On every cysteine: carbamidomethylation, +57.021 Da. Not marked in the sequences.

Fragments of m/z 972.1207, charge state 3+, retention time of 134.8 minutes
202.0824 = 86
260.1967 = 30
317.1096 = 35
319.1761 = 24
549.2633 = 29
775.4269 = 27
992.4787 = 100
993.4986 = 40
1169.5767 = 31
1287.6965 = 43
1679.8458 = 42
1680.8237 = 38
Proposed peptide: NSDMEFVQFHPTGIYGVGCLITEGSR (prob. 90%)
Mods: only the fixed ones
Chemical formula: C127H192N34O41S2
Matched intensity: 71%
Backbone bonds with an ion: 8 of 25
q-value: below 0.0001
From protein: Succinate dehydrogenase [ubiquinone] flavoprotein subunit, mitochondrial (sdha-2, O44954)
Location: 261-286
Residues whose order the peaks leave open: N1-S2, M4-E5, F6-H10, P11-V17, G18-C19, T22-E23, G24-R26
Peak identities: [(992.4787, "y9"), (202.0824, "b2"), (1679.8458, "y16"), (317.1096, "b3"), (1169.5767, "y21++"), (549.2633, "y5"), (775.4269, "y7"), (319.1761, "y3")]

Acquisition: Sample source (organism): Caenorhabditis elegans. Experimental condition: material: whole animals, neuronal proteins labelled by TurboID; genotype: pan-neuronal pkc-1(A160E) gain of function; pan-neuronal TurboID; time: young adult; extract: streptavidin-enriched proteins, total peptides. The peptides result from digestion with trypsin. Instrument used: Q Exactive HF. Fragmentation used: HCD.